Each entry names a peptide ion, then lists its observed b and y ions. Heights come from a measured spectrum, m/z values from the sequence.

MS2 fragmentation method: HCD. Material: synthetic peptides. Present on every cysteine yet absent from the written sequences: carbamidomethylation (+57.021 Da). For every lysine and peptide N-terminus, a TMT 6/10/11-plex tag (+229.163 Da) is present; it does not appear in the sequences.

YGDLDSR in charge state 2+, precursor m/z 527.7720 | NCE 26
175.1190 3 y1
262.1510 100 y2
393.2336 2 b1
490.2620 12 y4
565.2819 17 b3
662.3104 2 y6
678.3660 2 b4
793.3929 92 b5
880.4250 3 b6

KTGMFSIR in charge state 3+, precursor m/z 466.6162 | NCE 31
175.1190 69 y1
294.2177 10 b1++
344.7415 7 b2++
373.2523 7 b3++
438.7725 21 b4++
512.3067 34 b5++
522.3035 7 y4
555.8228 100 b6++
612.3647 31 b7++
653.3439 3 y5
710.3654 7 y6
811.4131 14 y7
1110.6382 3 b6

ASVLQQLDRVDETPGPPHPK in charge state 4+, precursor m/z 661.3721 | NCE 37
237.1679 4 y2++
301.2073 3 b1
305.6974 6 y3++
354.2237 2 y4++
376.2757 13 y1
388.2393 2 b2
402.7501 14 y5++
431.2608 2 y6++
473.3285 100 y2
479.7872 8 y7++
487.3078 7 b3
530.3110 2 y8++
600.3918 7 b4
610.3874 7 y3
620.8642 3 b9++
670.3984 1 b10++
707.4402 14 y4
719.3936 1 y17+++
724.0533 3 b18+++
727.9119 13 b11++
792.4332 15 b12++
842.9570 21 b13++
856.5090 2 b6
861.5144 2 y6
891.4834 1 b14++
919.9941 44 b15++
968.5205 1 b16++
1084.6200 2 b8

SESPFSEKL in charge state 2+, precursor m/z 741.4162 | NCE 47
317.2022 66 b1
446.2448 100 b2
489.3598 35 y2
533.2769 58 b3
618.4024 9 y3
630.3297 5 b4
705.4344 19 y4
777.3980 15 b5
852.5028 4 y5
864.4301 11 b6
949.5556 11 y6
993.4727 7 b7
1036.5876 3 y7
1165.6302 2 y8

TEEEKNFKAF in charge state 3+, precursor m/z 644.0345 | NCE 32
166.0863 13 y1
331.2179 33 b1
460.2605 57 b2
538.3054 50 b5++
606.8789 84 y6++
668.8611 40 b7++
671.4002 54 y7++
718.3456 58 b4
735.9215 36 y8++
741.4497 42 y4
800.4427 100 y9++
855.4926 43 y5

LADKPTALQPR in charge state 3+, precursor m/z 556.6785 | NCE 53
175.1190 57 y1
257.1608 3 y4++
272.1717 65 y2
343.2543 60 b1
414.2914 30 b2
443.7917 51 b4++
492.3181 5 b5++
513.3143 9 y4
529.3184 100 b3
542.8420 19 b6++
570.3585 4 y8++
578.3605 6 b7++
584.3515 12 y5
685.3992 6 y6
782.4519 16 y7
886.5762 2 b4